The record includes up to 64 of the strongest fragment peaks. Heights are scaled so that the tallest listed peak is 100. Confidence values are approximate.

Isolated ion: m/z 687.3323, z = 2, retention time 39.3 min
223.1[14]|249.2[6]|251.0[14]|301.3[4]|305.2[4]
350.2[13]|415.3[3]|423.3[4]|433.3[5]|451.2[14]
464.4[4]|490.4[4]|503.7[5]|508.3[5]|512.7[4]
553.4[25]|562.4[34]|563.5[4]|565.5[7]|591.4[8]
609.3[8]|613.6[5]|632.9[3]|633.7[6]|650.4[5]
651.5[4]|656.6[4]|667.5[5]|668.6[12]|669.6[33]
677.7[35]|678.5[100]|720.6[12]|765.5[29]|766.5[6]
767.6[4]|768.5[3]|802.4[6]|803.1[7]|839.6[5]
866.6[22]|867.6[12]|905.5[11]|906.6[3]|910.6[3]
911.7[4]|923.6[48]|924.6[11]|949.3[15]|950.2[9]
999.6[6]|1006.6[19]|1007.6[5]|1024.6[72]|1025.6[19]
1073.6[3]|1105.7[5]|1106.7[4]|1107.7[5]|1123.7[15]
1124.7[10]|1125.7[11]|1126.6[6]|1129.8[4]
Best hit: SYVTGTN[Deamidated]SVYGPK (prob. 98%)
Chemical formula: C61H92N14O22
Calculated mass: 1372.6511 Da
Backbone bonds with an ion: 8 of 12
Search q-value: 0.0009
Protein match: Transglutaminase-like domain-containing protein (CD630_30430, Q184N0)
Residues: 41-53
Taxon: Clostridioides difficile
Measured neutral mass: 1372.650 Da
Annotation: a2 at 223.1; y3 at 301.3; b3 at 350.2; a4 at 423.3; b4-18 at 433.3; b4 at 451.2; y4 at 464.4; b5-18 at 490.4; b5 at 508.3; y11-18^2 at 553.4; y11^2 at 562.4; b6-18 at 591.4; b6 at 609.3; y6 at 650.4; prec-18^2 at 678.5; y7 at 765.5; y7 iso1 at 766.5; y8 at 866.6; y8 iso1 at 867.6; y9-18 at 905.5; b9 at 910.6; y9 at 923.6; y9 iso1 at 924.6; y10-18 at 1006.6; y10 at 1024.6; y10 iso1 at 1025.6; b10 at 1073.6; y11-18 at 1105.7; y11 at 1123.7; y11 iso1 at 1124.7

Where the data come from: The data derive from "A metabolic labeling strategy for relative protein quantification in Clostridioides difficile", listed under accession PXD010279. Biological source: Clostridioides difficile 630. Sample conditions: strain: 630Δerm; material: cells; extract: cytosolic protein fraction; medium: brain heart infusion (BHI) complex medium; time: late exponential phase; internal standard: 15N-labelled cells grown on 15N-CDCM. The digestion used trypsin. Acquisition: CID on LTQ Orbitrap Velos. Expect fragment mass errors of up to 0.5 m/z.